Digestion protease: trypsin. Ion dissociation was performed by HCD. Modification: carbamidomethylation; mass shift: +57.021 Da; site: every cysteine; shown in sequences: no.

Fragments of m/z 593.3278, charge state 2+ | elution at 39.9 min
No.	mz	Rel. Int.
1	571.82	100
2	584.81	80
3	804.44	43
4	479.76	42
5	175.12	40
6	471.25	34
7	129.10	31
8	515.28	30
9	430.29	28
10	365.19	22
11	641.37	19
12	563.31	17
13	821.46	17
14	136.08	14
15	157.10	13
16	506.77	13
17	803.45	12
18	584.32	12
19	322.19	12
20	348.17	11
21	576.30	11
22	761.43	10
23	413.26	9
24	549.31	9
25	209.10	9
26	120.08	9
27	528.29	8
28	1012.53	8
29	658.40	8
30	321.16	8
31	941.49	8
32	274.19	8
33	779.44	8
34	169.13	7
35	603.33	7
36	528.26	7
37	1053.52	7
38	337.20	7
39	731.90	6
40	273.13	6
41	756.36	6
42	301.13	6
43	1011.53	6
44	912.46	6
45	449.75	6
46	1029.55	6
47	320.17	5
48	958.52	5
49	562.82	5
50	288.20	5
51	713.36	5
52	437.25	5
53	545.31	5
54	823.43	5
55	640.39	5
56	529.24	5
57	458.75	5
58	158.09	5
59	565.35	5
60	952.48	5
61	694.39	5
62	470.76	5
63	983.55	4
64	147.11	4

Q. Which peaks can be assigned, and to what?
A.
175.12: y1
274.19: y2
430.29: y3
545.31: y4
658.40: y5
821.46: y6
958.52: y7
479.76: y7^2
1029.55: y8
515.28: y8^2
157.10: b1
365.19: b3
528.26: b4
756.36: b6
912.46: b7
1011.53: b8
158.09: y1-NH3
413.26: y3-NH3
528.29: y4-NH3
640.39: y5-H2O
641.37: y5-NH3
803.45: y6-H2O
804.44: y6-NH3
941.49: y7-NH3
470.76: y7-H2O^2
471.25: y7-NH3^2
1012.53: y8-NH3
506.77: y8-NH3^2
129.10: a1
337.20: a3
983.55: a8
584.32: prec-H2O^2
584.81: prec-NH3^2
209.10: int AH
273.13: int HY-CO
301.13: int HY
529.24: int HYID
136.08: imm. Y

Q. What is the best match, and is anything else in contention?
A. [Carbamyl]-LAHYIDRVR
Confidence: 99%

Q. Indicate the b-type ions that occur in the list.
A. b1, b3, b4, b6, b7 and b8.

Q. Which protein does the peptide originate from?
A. Lamin-B2 (LMNB2, Q03252), residues 57 to 65.

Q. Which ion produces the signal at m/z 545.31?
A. m/z 545.31, ion y4, the last 4 residues (DRVR), charge 1+.